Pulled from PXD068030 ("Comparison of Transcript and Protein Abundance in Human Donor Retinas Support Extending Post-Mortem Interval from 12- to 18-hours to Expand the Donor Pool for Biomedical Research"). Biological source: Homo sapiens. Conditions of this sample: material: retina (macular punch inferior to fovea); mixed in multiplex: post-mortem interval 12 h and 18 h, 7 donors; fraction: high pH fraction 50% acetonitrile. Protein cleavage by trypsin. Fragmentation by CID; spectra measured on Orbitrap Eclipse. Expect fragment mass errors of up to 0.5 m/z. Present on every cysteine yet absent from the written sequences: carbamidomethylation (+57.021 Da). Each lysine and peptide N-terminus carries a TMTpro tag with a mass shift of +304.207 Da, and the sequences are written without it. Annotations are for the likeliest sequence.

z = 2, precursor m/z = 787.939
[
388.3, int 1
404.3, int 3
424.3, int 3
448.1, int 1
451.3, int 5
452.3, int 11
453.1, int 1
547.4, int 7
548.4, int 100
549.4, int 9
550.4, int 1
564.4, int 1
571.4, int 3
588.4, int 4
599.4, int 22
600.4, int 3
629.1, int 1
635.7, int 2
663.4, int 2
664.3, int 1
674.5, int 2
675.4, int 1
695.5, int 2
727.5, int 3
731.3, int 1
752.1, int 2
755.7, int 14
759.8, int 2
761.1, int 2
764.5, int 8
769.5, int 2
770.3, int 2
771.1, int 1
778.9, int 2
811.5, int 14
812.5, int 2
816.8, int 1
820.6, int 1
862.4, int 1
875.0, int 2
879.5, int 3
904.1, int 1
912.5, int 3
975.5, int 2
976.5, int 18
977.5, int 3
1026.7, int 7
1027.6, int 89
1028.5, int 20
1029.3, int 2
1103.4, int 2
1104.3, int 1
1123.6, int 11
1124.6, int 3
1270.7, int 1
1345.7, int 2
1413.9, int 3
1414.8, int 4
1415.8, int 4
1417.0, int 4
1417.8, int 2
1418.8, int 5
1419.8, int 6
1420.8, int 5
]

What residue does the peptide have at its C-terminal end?
Lysine, K.

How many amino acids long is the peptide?
8 amino acid residues.

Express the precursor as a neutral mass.
Take the m/z, subtract 1.00728, multiply what remains by 2, and you get 1573.863 Da.

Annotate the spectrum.
451.3: y1 +K
548.4: y2 +P
663.4: y3 +D
764.5: y4 +T
879.5: y5 +D
976.5: y6 +P
1123.6: y7 +F
452.3: b1 +F
599.4: b2 +F
811.5: b4 +PD
912.5: b5 +T
1027.6: b6 +D
1124.6: b7 +P
424.3: a1
571.4: a2
453.1: b1 M+1
549.4: y2 M+1
600.4: b2 M+1
664.3: y3 M+1
812.5: b4 M+1
977.5: y6 M+1
1028.5: b6 M+1

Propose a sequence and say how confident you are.
FFPDTDPK
Est. probability: 99%

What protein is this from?
Recoverin (RCVRN, P35243), residues 56 to 63.

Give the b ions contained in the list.
b1, b2, b4, b5, b6 and b7.

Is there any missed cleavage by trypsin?
Missed sites: 0.